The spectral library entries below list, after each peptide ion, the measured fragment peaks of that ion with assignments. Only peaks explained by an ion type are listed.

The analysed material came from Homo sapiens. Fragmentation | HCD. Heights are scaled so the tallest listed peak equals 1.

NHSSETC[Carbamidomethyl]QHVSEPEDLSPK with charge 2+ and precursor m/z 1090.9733
[226.1534, 0.10] "y2-18",
[235.0812, 0.23] "b2-17",
[244.1647, 0.81] "y2",
[252.1077, 0.53] "b2",
[322.1144, 0.09] "b3-17",
[331.1961, 0.48] "y3",
[339.1399, 0.11] "b3",
[426.2673, 0.08] "y4-18",
[444.2798, 0.43] "y4",
[542.2444, 0.11] "internal PEDLS",
[555.2128, 0.10] "b5",
[559.3044, 0.10] "y5",
[656.2626, 0.07] "b6",
[785.4022, 0.92] "y7",
[869.3377, 0.06] "b15^2+",
[914.4490, 0.11] "y8",
[944.3456, 0.10] "b8",
[965.4304, 0.24] "y17^2+",
[969.3935, 0.24] "b17^2+",
[1001.4669, 0.47] "y9",
[1081.4045, 0.07] "b9",
[1081.9761, 0.31] "p-18^2+",
[1082.4611, 1.00] "p-17^2+",
[1100.5435, 0.23] "y10",
[1163.4485, 0.08] "b10-17",
[1180.4720, 0.49] "b10",
[1237.6046, 0.23] "y11",
[1267.4962, 0.08] "b11",
[1378.5334, 0.12] "b12-18",
[1396.5344, 0.57] "b12",
[1525.6849, 0.08] "y13",
[1626.7455, 0.10] "y14",
[1737.6428, 0.30] "b15",
[1929.8488, 0.09] "y17"
Assignment confidence: 0.99

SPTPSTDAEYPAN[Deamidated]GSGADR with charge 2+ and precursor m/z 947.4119
[157.0981, 0.14] "a2",
[175.1199, 0.12] "y1",
[185.0931, 0.19] "b2",
[199.1083, 0.04] "internal PT",
[217.0823, 0.02] "internal TD",
[258.1459, 0.02] "a3",
[268.1304, 0.11] "b3-18",
[286.1413, 0.16] "b3",
[401.1695, 0.14] "internal PSTD",
[418.2085, 0.04] "y4",
[470.2295, 0.04] "b5",
[472.2060, 0.07] "internal PSTDA",
[505.2410, 0.03] "y5",
[553.2676, 0.03] "b6-18",
[562.2615, 0.46] "y6",
[571.2722, 0.03] "b6",
[601.2502, 0.11] "internal PSTDAE",
[677.2875, 0.11] "y7",
[686.3006, 0.08] "b7",
[739.3312, 0.04] "b8-18",
[748.3268, 0.04] "y8",
[757.3423, 0.03] "b8",
[795.8409, 0.06] "y16-18^2+",
[804.8461, 0.61] "y16^2+",
[828.3574, 0.02] "y9-17",
[845.3793, 1.00] "y9",
[846.8643, 0.14] "y17-17^2+",
[855.3715, 0.14] "y17^2+",
[868.3722, 0.03] "b9-18",
[886.3861, 0.10] "b9",
[903.8964, 0.03] "y18^2+",
[904.4036, 0.04] "y18^2+ 13C",
[938.4097, 0.11] "p-18^2+",
[1008.4426, 0.44] "y10",
[1031.4384, 0.04] "b10-18",
[1049.4467, 0.11] "b10",
[1137.4874, 0.17] "y11",
[1208.5231, 0.23] "y12",
[1323.5491, 0.17] "y13",
[1332.5732, 0.04] "b13",
[1424.6061, 0.10] "y14",
[1511.6288, 0.09] "y15",
[1608.6906, 0.37] "y16",
[1709.7330, 0.08] "y17"
Assignment confidence: 0.99

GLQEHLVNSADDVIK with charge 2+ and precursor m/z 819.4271
[129.1019, 1.00] "y1-18",
[130.0860, 0.38] "y1-17",
[143.1174, 0.14] "a2",
[147.1127, 0.75] "y1",
[171.1117, 0.17] "b2",
[258.1078, 0.16] "internal QE",
[260.1955, 0.62] "y2",
[299.1698, 0.35] "b3",
[359.2645, 0.18] "y3",
[537.2808, 0.15] "a5",
[547.2676, 0.15] "b5-18",
[565.2731, 0.56] "b5",
[605.8215, 0.39] "y11^2+",
[650.3583, 0.17] "a6",
[661.3336, 0.46] "b6-17",
[678.3622, 0.66] "b6",
[729.3661, 0.16] "y7-18",
[734.3722, 0.44] "y13^2+",
[747.3896, 0.15] "y7",
[777.4222, 0.60] "b7",
[810.4274, 0.21] "p-18^2+",
[810.9144, 0.45] "p-17^2+",
[861.4293, 0.39] "y8",
[960.4955, 0.82] "y9",
[1073.5863, 0.57] "y10",
[1210.6296, 0.44] "y11",
[1279.5911, 0.53] "b12",
[1378.6569, 0.44] "b13"
Assignment confidence: 0.99

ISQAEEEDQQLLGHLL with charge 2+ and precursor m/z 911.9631
[201.1218, 0.10] "b2",
[287.1343, 0.32] "internal SQA",
[308.1705, 0.57] "internal LGH",
[311.1694, 0.37] "b3-18",
[329.1813, 0.31] "b3",
[372.2209, 0.10] "a4",
[382.2443, 0.33] "y3",
[400.2171, 0.22] "b4",
[416.1742, 0.27] "internal SQAE",
[421.2523, 0.34] "y4-18",
[439.2646, 1.00] "y4",
[511.2524, 0.09] "b5-18",
[529.2621, 0.09] "b5",
[552.3503, 0.52] "y5",
[665.4293, 0.36] "y6",
[793.4915, 0.17] "y7",
[802.8943, 0.22] "y14-18^2+",
[904.5235, 0.09] "y8-17",
[921.5515, 0.18] "y8",
[1036.5819, 0.36] "y9",
[1158.4855, 0.19] "b10",
[1165.6073, 0.47] "y10",
[1271.5542, 0.10] "b11",
[1276.6587, 0.18] "y11-18",
[1294.6560, 0.58] "y11",
[1405.7009, 0.19] "y12-18",
[1423.7003, 0.62] "y12",
[1494.7267, 0.49] "y13"
Assignment confidence: 0.99

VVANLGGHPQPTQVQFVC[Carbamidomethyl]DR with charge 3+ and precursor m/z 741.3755
[171.1486, 0.91] "a2",
[175.1183, 0.22] "y1",
[186.0871, 0.09] "internal AN",
[199.1434, 0.56] "b2",
[200.1396, 0.10] "internal NL-28",
[226.1181, 0.12] "internal PQ",
[228.1339, 0.14] "internal NL",
[252.1077, 0.10] "internal GGH",
[270.1806, 0.13] "b3",
[285.1551, 0.07] "internal VAN",
[384.2223, 0.08] "b4",
[424.2183, 0.12] "internal PQPT",
[450.1739, 0.13] "y3",
[549.2429, 0.18] "y4",
[625.3037, 0.08] "y10^2+",
[696.3081, 0.31] "y5",
[737.8533, 0.10] "y12^2+",
[738.3572, 0.11] "y12^2+ 13C",
[806.3729, 0.08] "y13^2+",
[824.3659, 0.29] "y6",
[863.4041, 0.26] "y15^2+",
[919.9426, 0.15] "y16^2+",
[923.4358, 0.19] "y7",
[973.5024, 0.10] "b10",
[976.9691, 0.18] "y17^2+",
[977.4758, 0.28] "y17^2+ 13C",
[1003.9845, 0.13] "y18-17^2+",
[1012.4900, 1.00] "y18^2+",
[1051.5005, 0.08] "y8",
[1249.5966, 0.41] "y10",
[1474.7072, 0.61] "y12"
Assignment confidence: 0.99

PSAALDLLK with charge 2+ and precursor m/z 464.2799
[129.1026, 0.12] "y1-18",
[130.0866, 0.12] "y1-17",
[147.1131, 0.24] "y1",
[157.0975, 0.40] "a2",
[167.0820, 0.14] "b2-18",
[185.0923, 0.47] "b2",
[238.1189, 0.20] "b3-18",
[242.1863, 0.01] "y2-18",
[256.1293, 0.14] "b3",
[260.1972, 0.11] "y2",
[299.1725, 0.03] "a4",
[300.1562, 0.04] "internal ALD",
[327.1670, 0.11] "b4",
[342.2030, 0.04] "internal LDL",
[371.1926, 0.04] "internal AALD",
[373.2811, 0.25] "y3",
[413.2402, 0.04] "internal ALDL",
[422.2397, 0.01] "b5-18",
[455.2770, 0.01] "p-18^2+",
[488.3094, 0.11] "y4",
[537.2684, 0.10] "b6-18",
[555.2788, 0.16] "b6",
[601.3937, 0.15] "y5",
[640.3643, 0.03] "a7",
[650.3491, 0.03] "b7-18",
[668.3647, 0.07] "b7",
[672.4291, 0.28] "y6",
[743.4670, 0.80] "y7",
[763.4374, 0.01] "b8-18",
[812.4927, 0.06] "y8-18",
[830.4996, 1.00] "y8"
Assignment confidence: 0.99